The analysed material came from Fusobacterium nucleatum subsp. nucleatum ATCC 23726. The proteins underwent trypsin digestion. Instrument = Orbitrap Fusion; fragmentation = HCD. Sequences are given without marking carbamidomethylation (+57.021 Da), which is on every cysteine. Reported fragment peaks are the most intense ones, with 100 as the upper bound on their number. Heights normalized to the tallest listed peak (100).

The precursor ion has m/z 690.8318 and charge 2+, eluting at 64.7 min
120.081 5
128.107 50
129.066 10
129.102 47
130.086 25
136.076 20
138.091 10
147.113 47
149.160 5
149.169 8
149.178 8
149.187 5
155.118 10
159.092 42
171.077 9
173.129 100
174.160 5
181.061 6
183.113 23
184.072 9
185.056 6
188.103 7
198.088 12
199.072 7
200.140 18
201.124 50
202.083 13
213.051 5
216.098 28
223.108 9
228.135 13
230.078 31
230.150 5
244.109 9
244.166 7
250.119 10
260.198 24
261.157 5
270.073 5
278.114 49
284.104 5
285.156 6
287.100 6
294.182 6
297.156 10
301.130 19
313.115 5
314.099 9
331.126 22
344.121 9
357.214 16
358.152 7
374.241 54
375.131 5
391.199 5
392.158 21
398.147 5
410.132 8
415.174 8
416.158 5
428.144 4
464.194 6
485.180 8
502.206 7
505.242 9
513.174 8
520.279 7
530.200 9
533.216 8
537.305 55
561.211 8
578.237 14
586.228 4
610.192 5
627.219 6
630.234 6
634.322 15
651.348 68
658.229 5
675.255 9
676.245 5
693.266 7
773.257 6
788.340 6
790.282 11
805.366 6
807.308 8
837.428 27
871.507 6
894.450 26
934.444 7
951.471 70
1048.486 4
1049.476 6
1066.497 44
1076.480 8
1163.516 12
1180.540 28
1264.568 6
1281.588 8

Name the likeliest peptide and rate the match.
VTNDGGWNYNIK
Posterior probability: 99%
Alternatives: -

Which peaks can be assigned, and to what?
m/z 147.113: y1
m/z 260.198: y2
m/z 374.241: y3
m/z 537.305: y4
m/z 651.348: y5
m/z 837.428: y6
m/z 894.450: y7
m/z 951.471: y8
m/z 1066.497: y9
m/z 1180.540: y10
m/z 1281.588: y11
m/z 201.124: b2
m/z 129.102: y1-H2O
m/z 130.086: y1-NH3
m/z 357.214: y3-NH3
m/z 520.279: y4-NH3
m/z 634.322: y5-NH3
m/z 934.444: y8-NH3
m/z 1048.486: y9-H2O
m/z 1049.476: y9-NH3
m/z 1163.516: y10-NH3
m/z 1264.568: y11-NH3
m/z 183.113: b2-H2O
m/z 297.156: b3-H2O
m/z 173.129: a2
m/z 188.103: internal-TN-CO
m/z 198.088: internal-TN-H2O
m/z 200.140: internal-NI-CO
m/z 202.083: internal-ND-CO
m/z 216.098: internal-TN
m/z 228.135: internal-NI
m/z 230.078: internal-ND
m/z 244.109: internal-GW
m/z 250.119: internal-NY-CO
m/z 278.114: internal-NY
m/z 287.100: internal-NDG
m/z 301.130: internal-WN
m/z 313.115: internal-TND-H2O
m/z 331.126: internal-TND
m/z 344.121: internal-NDGG
m/z 358.152: internal-GWN
m/z 391.199: internal-YNI
m/z 392.158: internal-NYN
m/z 415.174: internal-GGWN
m/z 416.158: internal-DGGW
m/z 464.194: internal-WNY
m/z 505.242: internal-NYNI
m/z 578.237: internal-WNYN
m/z 136.076: imm(Y)
m/z 159.092: imm(W)